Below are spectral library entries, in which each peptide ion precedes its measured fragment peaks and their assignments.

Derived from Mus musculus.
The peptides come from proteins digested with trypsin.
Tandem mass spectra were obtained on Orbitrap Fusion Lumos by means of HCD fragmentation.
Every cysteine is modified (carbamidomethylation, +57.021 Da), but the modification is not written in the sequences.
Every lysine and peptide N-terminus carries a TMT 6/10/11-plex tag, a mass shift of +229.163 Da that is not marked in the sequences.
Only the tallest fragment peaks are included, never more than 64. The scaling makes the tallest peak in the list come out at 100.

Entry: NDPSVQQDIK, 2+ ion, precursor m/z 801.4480
602.370 : 100%, 376.275 : 46% "y1", 230.170 : 41% "tag ion", 459.239 : 28% "b2", 701.438 : 20%, 489.359 : 13% "y2"
1143.658 : 8% "y8", 643.324 : 6% "b4", 344.212 : 5% "b1", 178.305 : 5%, 505.318 : 5%, 1113.534 : 4% "b8"
742.393 : 4% "b5", 1444.753 : 4%, 387.256 : 3%, 714.396 : 3% "a5", 602.332 : 3%, 178.312 : 3%
732.446 : 3% "y4", 584.358 : 3%, 173.149 : 3%, 604.387 : 3% "y3", 188.160 : 3%, 860.502 : 2% "y5"
615.330 : 2% "a4", 175.118 : 2%, 985.733 : 2%, 1276.854 : 2%, 1160.873 : 2%, 229.118 : 2%
1128.524 : 2%, 737.253 : 2%, 556.132 : 2%, 436.217 : 2%, 803.792 : 2%, 686.231 : 2%
746.544 : 2%, 694.055 : 2%, 1009.545 : 2%, 260.359 : 2%, 353.072 : 2%, 341.411 : 2%
196.462 : 2%, 160.543 : 2%, 149.265 : 2%, 140.695 : 2%, 247.659 : 2%, 119.201 : 1%
144.296 : 1%, 164.618 : 1%, 149.269 : 1%, 108.117 : 1%, 117.099 : 1%, 116.823 : 1%
118.322 : 1%, 114.867 : 1%
How sure: 0.99

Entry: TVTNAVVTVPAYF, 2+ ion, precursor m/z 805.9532
716.413 : 100% "b5", 815.481 : 55% "b6", 230.170 : 47% "tag ion", 645.376 : 40% "b4", 997.587 : 29% "b8-H2O", 169.097 : 28% "int. PA"
136.076 : 20% "immonium Y", 914.550 : 19% "b7", 593.384 : 17%, 253.093 : 16%, 430.286 : 15% "b2", 735.940 : 15%
329.149 : 14% "y2", 178.307 : 12%, 169.133 : 12% "int. VP-CO", 1015.601 : 11% "b8", 332.161 : 11% "int. PAY", 531.334 : 10% "b3"
197.128 : 10% "int. VP", 721.943 : 10%, 846.423 : 9%, 787.486 : 9% "a6", 785.477 : 9%, 141.102 : 9% "int. PA-CO"
688.418 : 9% "a5", 331.217 : 9% "b1", 458.280 : 9%, 376.275 : 8%, 497.239 : 8% "y4", 876.527 : 8%
771.477 : 7%, 400.161 : 7%, 248.180 : 7%, 358.710 : 6%, 225.098 : 6%, 589.321 : 6%
971.575 : 6%, 715.419 : 6%, 457.297 : 6%, 183.112 : 5% "int. VT-H2O", 670.421 : 5%, 301.243 : 5%
120.081 : 5% "immonium F", 175.119 : 5%, 183.149 : 5%, 198.075 : 5%, 215.102 : 5%, 235.107 : 5% "int. AY"
232.129 : 5%, 835.009 : 4%, 211.144 : 4%, 173.128 : 4% "int. VT-CO", 282.181 : 4%, 207.112 : 4% "int. AY-CO"
235.082 : 4%, 251.102 : 4%, 314.186 : 4%, 579.385 : 4%, 201.123 : 4% "int. VT", 828.502 : 4%
1096.655 : 4% "b9-H2O", 311.171 : 3%, 980.564 : 3%, 329.238 : 3%
How sure: 0.99